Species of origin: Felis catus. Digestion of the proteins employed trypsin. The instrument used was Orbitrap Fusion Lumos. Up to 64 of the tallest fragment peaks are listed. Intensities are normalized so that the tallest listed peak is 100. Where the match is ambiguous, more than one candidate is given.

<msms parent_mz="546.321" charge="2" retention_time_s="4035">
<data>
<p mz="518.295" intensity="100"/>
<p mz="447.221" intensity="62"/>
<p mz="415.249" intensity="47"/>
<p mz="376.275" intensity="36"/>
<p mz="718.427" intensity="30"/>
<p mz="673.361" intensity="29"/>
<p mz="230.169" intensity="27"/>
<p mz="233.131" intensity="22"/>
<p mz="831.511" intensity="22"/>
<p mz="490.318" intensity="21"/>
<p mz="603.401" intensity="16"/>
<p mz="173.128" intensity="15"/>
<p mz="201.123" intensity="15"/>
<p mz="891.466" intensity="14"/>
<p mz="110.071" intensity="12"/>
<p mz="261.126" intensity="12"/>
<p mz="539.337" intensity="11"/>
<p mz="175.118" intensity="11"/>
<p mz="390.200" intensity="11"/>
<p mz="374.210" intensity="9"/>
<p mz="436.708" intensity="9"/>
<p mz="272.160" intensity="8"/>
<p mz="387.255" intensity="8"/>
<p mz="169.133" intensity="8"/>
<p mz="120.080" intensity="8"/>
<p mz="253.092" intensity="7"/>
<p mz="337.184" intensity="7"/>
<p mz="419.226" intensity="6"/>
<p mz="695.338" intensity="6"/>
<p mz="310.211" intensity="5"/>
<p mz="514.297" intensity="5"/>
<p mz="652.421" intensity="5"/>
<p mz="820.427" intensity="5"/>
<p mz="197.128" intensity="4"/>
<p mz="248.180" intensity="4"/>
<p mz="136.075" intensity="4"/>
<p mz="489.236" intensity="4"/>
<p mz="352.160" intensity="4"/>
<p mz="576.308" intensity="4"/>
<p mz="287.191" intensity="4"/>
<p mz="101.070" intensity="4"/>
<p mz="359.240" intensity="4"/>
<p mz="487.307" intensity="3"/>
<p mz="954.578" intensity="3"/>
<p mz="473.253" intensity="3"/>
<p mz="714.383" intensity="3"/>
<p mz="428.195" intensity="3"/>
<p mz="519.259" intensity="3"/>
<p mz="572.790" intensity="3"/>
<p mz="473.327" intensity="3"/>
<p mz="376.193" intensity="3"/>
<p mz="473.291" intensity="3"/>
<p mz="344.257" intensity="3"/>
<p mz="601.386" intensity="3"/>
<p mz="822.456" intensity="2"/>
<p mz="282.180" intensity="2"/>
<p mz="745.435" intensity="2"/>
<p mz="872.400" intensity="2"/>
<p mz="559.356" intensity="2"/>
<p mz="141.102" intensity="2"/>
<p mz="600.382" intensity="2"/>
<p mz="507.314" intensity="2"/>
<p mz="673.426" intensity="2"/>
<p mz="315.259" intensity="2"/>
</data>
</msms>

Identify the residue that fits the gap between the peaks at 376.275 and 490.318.
The match is asparagine (N): gap 114.043, residue mass 114.043.

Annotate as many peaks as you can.
* 376.275 = y1
* 490.318 = y2
* 603.401 = y3
* 718.427 = y4
* 831.511 = y5
* 261.126 = b2
* 374.210 = b3
* 489.236 = b4
* 473.291 = y2-NH3
* 197.128 = b2-CH4SO
* 310.211 = b3-CH4SO
* 233.131 = a2
* 230.169 = cleaved tag

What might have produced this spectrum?
#1 M(ox)LLDLNK(tmt) (confidence 99%)